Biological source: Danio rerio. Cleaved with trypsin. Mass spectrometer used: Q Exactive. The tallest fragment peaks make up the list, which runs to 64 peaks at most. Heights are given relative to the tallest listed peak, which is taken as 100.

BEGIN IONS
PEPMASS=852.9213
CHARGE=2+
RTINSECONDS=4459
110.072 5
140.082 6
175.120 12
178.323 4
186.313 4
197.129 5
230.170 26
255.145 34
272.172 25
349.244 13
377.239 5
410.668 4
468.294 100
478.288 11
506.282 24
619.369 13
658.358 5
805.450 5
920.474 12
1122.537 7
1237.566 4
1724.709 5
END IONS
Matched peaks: 175.120 (y1), 272.172 (y2), 468.294 (y4), 377.239 (b1), 506.282 (b2), 619.369 (b3), 805.450 (b4), 920.474 (b5), 1122.537 (b7), 1237.566 (b8), 255.145 (y2-NH3), 349.244 (a1), 478.288 (a2), 197.129 (PV internal), 230.170 (intact tag)
Leading candidate: (tmt)-FELWDSDDPVPR
Confidence: secure, 99%
Modifications: a TMT 6/10/11-plex tag on the N-terminus; Calculated monoisotopic mass: 1703.8358 Da; Matched intensity: 90%; Bond coverage: 9 of 11; Neutral mass: 1703.828 Da; Peptide ends: one end was not made by the enzyme; Order taken from the database: S6-D7, P9-V10